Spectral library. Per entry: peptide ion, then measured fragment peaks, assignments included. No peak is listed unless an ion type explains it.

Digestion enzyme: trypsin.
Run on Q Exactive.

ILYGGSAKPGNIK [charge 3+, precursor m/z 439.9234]
[
130.086:13 <y1-NH3>
136.076:100 <immonium Y>
147.112:16 <y1>
193.096:2 <int. YG-CO>
199.180:74 <a2>
221.092:12 <int. YG>
227.175:13 <b2>
269.124:9 <int. PGN>
354.213:8 <int. AKPG>
382.207:6 <int. PGNI>
436.253:5 <y9++>
464.763:41 <y10++>
528.314:89 <y5>
546.295:42 <y11++>
656.407:11 <y6>
727.448:9 <y7>
814.473:2 <y8>
871.498:10 <y9>
928.521:51 <y10>
]
P(correct): 0.99

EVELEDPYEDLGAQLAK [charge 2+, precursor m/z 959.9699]
[
136.076:23 <immonium Y>
147.113:5 <y1>
201.123:44 <a2>
211.107:19 <b2-H2O>
215.139:17 <int. EL-CO>
229.118:28 <b2>
243.133:19 <int. EL>
340.150:24 <b3-H2O>
358.159:37 <b3>
587.353:10 <y6>
700.438:10 <y7>
815.460:4 <y8>
1204.617:100 <y11>
1319.645:29 <y12>
1448.675:5 <y13>
]
P(correct): 0.99

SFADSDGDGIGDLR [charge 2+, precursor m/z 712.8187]
[
159.076:7 <int. AD-CO>
171.112:6 <int. GI>
175.119:51 <y1>
187.071:4 <int. AD>
207.112:100 <a2>
235.107:47 <b2>
288.202:61 <y2>
460.249:8 <y4>
630.355:31 <y6>
802.402:39 <y8>
917.428:14 <y9>
1004.461:27 <y10>
1119.488:20 <y11>
1190.518:21 <y12>
]
P(correct): 0.99